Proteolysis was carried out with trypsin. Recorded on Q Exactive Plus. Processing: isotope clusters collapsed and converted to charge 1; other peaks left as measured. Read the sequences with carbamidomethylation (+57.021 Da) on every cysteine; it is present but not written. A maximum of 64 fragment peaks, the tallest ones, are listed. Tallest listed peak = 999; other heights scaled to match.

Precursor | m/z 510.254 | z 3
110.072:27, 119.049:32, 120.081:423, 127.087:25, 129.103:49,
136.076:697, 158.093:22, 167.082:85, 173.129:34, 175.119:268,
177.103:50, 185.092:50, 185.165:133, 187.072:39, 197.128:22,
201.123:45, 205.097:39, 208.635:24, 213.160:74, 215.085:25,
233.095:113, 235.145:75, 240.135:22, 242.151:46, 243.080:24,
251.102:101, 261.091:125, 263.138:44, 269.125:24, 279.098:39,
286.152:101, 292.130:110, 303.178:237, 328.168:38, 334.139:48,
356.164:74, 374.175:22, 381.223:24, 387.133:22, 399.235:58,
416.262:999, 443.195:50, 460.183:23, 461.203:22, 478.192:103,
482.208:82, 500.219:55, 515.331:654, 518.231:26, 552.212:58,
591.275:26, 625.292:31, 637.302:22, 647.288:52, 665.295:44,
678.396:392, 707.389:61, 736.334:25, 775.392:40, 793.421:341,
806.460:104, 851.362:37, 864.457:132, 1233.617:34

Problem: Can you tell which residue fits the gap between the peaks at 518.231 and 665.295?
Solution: Gap: 147.064 | Match: phenylalanine (F) | Residue mass: 147.068

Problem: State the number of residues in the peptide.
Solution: Length: 13 residues.

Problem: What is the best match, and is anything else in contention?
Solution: EMISGFADYVLQR
Assignment confidence: near certain

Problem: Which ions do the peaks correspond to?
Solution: 120.081 (imm. F), 136.076 (imm. Y), 158.093 (y1-17), 173.129 (internal IS-28), 175.119 (y1), 177.103 (internal GF-28), 185.165 (internal VL-28), 187.072 (internal AD), 201.123 (internal IS), 205.097 (internal GF), 208.635 (y3^2), 213.160 (internal VL), 233.095 (a2), 235.145 (internal YV-28), 242.151 (internal LQ), 243.080 (b2-18), 251.102 (internal DY-28), 261.091 (b2), 263.138 (internal YV), 279.098 (internal DY), 286.152 (y2-17), 292.130 (internal SGF), 303.178 (y2), 334.139 (internal FAD), 356.164 (b3-18), 374.175 (b3), 399.235 (y3-17), 416.262 (y3), 443.195 (b4-18), 461.203 (b4), 500.219 (b5-18), 515.331 (y4), 518.231 (b5), 637.302 (a6), 647.288 (b6-18), 665.295 (b6), 678.396 (y5), 736.334 (b7), 793.421 (y6), 851.362 (b8), 864.457 (y7)

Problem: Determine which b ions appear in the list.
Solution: b2, b3, b4, b5, b6, b7 and b8.

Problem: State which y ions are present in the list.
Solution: y1, y2, y3, y4, y5, y6 and y7.